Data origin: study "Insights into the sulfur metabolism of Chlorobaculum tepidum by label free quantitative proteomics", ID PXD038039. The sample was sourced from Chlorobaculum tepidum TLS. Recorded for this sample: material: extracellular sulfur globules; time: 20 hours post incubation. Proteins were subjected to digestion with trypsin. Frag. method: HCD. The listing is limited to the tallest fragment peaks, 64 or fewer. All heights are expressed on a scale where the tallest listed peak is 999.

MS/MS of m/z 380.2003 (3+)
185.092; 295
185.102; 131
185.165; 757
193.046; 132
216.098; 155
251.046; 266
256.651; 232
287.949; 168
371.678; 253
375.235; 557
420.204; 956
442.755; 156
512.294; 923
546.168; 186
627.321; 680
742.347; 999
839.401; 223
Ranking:
1) IVSPDDHSLR	confident, 99%
Mods: none
Chemical formula: C48H79N15O17
Calculated mass: 1137.5778 Da
Share of listed intensity explained: 83%
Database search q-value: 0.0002
Residues the ladder does not order: I1-S3, S8-R10
Ion assignments: 375.235 (y(3)); 512.294 (y(4)); 256.651 (y(4)(2+)); 627.321 (y(5)); 742.347 (y(6)); 371.678 (y(6)(2+)); 839.401 (y(7)); 420.204 (y(7)(2+)); 185.165 (a(2)); 185.092 (int SP)